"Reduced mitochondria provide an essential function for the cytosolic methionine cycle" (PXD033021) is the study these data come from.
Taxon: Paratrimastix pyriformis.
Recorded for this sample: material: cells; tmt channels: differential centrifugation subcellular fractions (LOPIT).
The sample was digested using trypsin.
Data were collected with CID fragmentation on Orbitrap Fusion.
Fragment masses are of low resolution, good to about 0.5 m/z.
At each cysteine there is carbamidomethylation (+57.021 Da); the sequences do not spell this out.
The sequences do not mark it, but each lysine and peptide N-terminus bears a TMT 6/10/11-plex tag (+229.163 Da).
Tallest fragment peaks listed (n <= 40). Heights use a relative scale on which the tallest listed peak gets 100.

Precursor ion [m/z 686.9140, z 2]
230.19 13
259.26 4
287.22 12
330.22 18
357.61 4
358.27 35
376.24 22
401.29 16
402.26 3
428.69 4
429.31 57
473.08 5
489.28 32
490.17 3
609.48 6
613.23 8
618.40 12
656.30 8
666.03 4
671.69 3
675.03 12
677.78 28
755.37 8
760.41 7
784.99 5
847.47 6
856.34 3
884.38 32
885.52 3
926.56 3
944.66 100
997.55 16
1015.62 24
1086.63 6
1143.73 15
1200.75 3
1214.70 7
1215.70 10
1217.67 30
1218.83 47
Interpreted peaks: 259.26 -> a(1), 287.22 -> b(1), 330.22 -> a(2), 358.27 -> b(2), 376.24 -> y(1), 401.29 -> a(3), 429.31 -> b(3), 473.08 -> y(7)++, 489.28 -> y(2), 490.17 -> y(2) 13C, 613.23 -> b(5), 618.40 -> y(3), 656.30 -> a(6), 677.78 -> precursor-H2O++, 755.37 -> b(7), 760.41 -> y(5), 847.47 -> y(6), 884.38 -> b(8), 885.52 -> b(8) 13C, 926.56 -> y(7)-H2O, 944.66 -> y(7), 997.55 -> b(9), 1015.62 -> y(8), 1086.63 -> y(9)
Best match: GAAPSAAELK [0.99]
Molecular formula: C55[13C]8H107N13[15N]2O18 | Monoisotopic mass: 1371.8128 Da | Explained intensity: 73% | Cleavages seen: 8 of 9 | Source protein: Nascent polypeptide-associated complex subunit alpha (PAPYR_5623, A0ABQ8UHE0) | Position in protein: 44-53 | Order not fixed by the main ion series: none